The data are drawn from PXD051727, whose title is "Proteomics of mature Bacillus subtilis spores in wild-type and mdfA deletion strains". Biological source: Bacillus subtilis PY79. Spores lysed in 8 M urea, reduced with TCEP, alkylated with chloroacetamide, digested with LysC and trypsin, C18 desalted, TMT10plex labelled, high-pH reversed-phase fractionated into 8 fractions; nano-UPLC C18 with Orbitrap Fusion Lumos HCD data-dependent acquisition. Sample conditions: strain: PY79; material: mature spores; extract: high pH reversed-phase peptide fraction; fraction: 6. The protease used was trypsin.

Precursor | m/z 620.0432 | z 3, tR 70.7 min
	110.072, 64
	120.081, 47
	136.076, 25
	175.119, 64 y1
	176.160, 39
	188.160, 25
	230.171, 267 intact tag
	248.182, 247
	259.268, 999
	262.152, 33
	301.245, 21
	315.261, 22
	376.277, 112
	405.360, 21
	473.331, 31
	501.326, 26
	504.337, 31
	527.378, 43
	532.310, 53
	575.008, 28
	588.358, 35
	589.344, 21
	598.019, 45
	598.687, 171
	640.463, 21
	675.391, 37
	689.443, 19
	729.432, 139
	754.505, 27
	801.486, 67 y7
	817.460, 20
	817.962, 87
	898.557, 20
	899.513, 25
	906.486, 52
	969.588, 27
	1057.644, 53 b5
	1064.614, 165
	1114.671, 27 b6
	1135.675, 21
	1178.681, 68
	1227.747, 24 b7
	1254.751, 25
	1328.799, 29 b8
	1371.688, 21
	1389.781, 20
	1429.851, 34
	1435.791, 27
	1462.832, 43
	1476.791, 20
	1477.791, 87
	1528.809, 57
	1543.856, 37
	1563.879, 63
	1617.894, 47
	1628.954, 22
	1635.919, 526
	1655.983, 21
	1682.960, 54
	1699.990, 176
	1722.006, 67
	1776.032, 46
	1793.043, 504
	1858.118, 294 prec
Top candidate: (+229.16)-NQIK(+229.16)DGLTEILR 90%
Modified residues: a TMT 6/10/11-plex tag on the N-terminus and a TMT 6/10/11-plex tag on K4
Monoisotopic mass: 1857.1089 Da
Error: -0.6 ppm
Explained intensity: 15%
Backbone bonds with an ion: 5 of 11
Residues whose order the peaks leave open: N1-D5, E9-L11